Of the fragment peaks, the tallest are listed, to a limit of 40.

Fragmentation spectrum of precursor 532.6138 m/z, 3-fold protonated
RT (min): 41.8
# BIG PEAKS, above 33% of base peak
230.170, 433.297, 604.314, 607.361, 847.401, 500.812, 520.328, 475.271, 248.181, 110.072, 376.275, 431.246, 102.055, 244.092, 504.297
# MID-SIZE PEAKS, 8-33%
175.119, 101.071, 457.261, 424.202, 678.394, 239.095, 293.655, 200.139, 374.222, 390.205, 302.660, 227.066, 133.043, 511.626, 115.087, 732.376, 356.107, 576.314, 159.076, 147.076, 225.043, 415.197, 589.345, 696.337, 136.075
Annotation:
- 376.275: y1+
- 433.297: y2+
- 520.328: y3+
- 607.361: y4+
- 678.394: y5+
- 374.222: b2+
- 475.271: b3+
- 604.314: b4+
- 732.376: b5+
- 847.401: b6+
- 589.345: y4-H2O+
- 457.261: b3-H2O+
- 576.314: a4+
- 159.076: int(AS)
- 244.092: int(QD)
- 101.071: imm(Q)
- 102.055: imm(E)
- 230.170: cleaved tag
Possible identities:
#1 [+229.1629]-GSTEQDAASSGK[+229.1629], 0.99
Modifications: a TMT 6/10/11-plex tag on the N-terminus and a TMT 6/10/11-plex tag on K12; Chemical formula: C59[13C]8H112N16[15N]2O26; Theoretical neutral mass: 1594.8204 Da; Precursor error: -0.5 ppm; Share of listed intensity explained: 60%; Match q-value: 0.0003; Protein match: Amyloid beta precursor like protein 1 (APLP1, A0A8P0SC03); Residues: 668-679

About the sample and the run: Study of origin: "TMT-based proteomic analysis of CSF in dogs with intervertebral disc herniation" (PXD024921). The material is from Canis lupus familiaris. Recorded for this sample: material: cerebrospinal fluid; multiplexed groups: intervertebral disc herniation and healthy control, with pooled internal standard. The sample was digested using trypsin. Spectrometer: Q Exactive Plus.